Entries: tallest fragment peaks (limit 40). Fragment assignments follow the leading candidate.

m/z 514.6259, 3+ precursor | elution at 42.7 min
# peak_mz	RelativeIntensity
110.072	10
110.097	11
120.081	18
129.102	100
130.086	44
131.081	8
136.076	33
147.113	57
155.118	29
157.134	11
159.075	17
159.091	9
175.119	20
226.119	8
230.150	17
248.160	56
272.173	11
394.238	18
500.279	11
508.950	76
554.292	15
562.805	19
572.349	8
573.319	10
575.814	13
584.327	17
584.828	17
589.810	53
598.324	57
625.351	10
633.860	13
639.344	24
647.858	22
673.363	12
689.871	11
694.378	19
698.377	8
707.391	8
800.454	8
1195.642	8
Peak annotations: F immonium at 120.081, y1-H2O at 129.102, y1-NH3 at 130.086, y1 at 147.113, b1 at 155.118, internal PGA at 226.119, y2-H2O at 230.150, y2 at 248.160, p-NH3+++ at 508.950, b10-NH3++ at 554.292, b10++ at 562.805, b11-NH3++ at 589.810, b11++ at 598.324, b12-NH3++ at 639.344, b12++ at 647.858, b13-NH3++ at 689.871, y13++ at 694.378, b13++ at 698.377, b11 at 1195.642
Top hit: [Delta:H(2)C(2)]-KGVC[Carbamidomethyl]VRPFPGAVTK
How sure: uncertain, 40%

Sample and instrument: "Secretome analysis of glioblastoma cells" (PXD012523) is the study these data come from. Origin (species): Homo sapiens. Sample conditions: strain: LN308 glioblastoma cell line; material: conditioned medium (secretome); medium: serum-free DMEM; extract: ethanol-precipitated proteins, tryptic digest. The proteins underwent trypsin digestion. Mass spectrometer: Q Exactive. Fragmentation method: HCD.